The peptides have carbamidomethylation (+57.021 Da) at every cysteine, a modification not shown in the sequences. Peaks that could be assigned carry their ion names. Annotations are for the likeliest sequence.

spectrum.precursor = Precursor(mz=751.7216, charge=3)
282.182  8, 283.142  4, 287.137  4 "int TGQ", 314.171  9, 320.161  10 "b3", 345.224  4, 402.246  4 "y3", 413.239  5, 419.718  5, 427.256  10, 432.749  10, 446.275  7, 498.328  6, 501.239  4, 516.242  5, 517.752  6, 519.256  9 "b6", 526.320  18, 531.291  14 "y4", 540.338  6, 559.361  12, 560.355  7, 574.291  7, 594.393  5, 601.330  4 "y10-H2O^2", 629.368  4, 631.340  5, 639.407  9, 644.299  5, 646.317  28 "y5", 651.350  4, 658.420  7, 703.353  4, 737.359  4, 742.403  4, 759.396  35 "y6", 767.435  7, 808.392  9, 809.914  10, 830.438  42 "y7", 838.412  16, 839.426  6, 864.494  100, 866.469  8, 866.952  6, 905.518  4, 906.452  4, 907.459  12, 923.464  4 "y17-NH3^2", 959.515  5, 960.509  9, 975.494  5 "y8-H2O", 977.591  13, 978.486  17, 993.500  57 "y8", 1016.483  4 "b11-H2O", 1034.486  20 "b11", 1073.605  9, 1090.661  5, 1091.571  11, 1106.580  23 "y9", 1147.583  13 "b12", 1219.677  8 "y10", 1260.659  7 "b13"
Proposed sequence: TAFAGATTGQQLLYALDEQVR, probability 99%
Elemental formula: C99H157N27O33
Intensity explained: 40%
Cleavages seen: 10 of 20
Order not shown by the fragments: T1-F3, A4-A6, T7-Q11, Q19-R21
Apparently also in the isolation window: VLAELLPPLLPDGR [z=2] - b4 413.24, b5 526.32, b6 639.41, y8 864.49, y10 1090.66

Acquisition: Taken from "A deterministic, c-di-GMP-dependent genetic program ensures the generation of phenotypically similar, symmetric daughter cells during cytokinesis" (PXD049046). Sample origin: Myxococcus xanthus. Sample conditions: material: cells; treatment: biotin 100 µM and cephalexin 35 µg/ml; time: 4 h; medium: 1% CTT liquid medium; extract: streptavidin enrichment of biotinylated proteins, on-bead tryptic digest. Proteolytic enzyme: trypsin. These are HCD spectra acquired on Orbitrap Exploris 480.